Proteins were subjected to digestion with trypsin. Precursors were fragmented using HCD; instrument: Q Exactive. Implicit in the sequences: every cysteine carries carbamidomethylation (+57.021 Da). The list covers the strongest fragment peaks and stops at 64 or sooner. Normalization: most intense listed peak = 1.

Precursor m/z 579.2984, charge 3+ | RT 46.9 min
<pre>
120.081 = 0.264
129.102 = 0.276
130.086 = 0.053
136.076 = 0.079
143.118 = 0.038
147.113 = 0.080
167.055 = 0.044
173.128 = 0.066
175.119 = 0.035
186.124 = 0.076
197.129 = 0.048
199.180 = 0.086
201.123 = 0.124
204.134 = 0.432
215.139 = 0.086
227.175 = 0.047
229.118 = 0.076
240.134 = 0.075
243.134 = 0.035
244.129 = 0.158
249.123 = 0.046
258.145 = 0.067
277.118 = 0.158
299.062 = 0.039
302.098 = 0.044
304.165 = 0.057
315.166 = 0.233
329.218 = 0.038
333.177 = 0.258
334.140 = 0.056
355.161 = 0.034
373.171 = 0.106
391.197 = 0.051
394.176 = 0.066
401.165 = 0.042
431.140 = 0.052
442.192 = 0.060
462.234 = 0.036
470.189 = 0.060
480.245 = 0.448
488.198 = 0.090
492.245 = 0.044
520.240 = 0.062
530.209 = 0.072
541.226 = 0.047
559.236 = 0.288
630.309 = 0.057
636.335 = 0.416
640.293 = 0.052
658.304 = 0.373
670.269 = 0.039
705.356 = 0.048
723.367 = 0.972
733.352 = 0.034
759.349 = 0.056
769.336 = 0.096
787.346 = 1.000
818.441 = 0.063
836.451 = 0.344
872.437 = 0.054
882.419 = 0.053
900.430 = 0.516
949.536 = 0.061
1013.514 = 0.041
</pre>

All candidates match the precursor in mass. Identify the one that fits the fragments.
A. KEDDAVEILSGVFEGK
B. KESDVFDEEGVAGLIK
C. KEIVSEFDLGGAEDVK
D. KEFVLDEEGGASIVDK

A; KEDDAVEILSGVFEGK. The matched b and y ions number 17 for A, 3 for B, 2 for C and 2 for D.

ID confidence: 99%
Matched peaks: 120.081: imm(F); 129.102: y1-H2O; 130.086: y1-NH3; 147.113: y1; 173.128: int. LS-CO; 186.124: y2-H2O; 199.180: int. IL-CO; 201.123: int. LS; 204.134: y2; 215.139: int. EI-CO; 227.175: int. IL; 229.118: int. VE; 240.134: b2-H2O; 243.134: int. EI; 244.129: int. SGV; 249.123: int. FE-CO; 258.145: b2; 277.118: int. FE; 302.098: int. DDA; 304.165: int. GVF; 315.166: y3-H2O; 333.177: y3; 334.140: int. FEG; 355.161: b3-H2O; 373.171: b3; 391.197: int. SGVF; 394.176: b7++; 401.165: int. DDAV; 431.140: int. EDDA; 462.234: y4-H2O; 470.189: b4-H2O; 480.245: y4; 488.198: b4; 541.226: b5-H2O; 559.236: b5; 630.309: a6; 636.335: y6; 640.293: b6-H2O; 658.304: b6; 705.356: y7-H2O; 723.367: y7; 759.349: a7; 769.336: b7-H2O; 787.346: b7; 818.441: y8-H2O; 836.451: y8; 872.437: a8; 882.419: b8-H2O; 900.430: b8; 949.536: y9; 1013.514: b9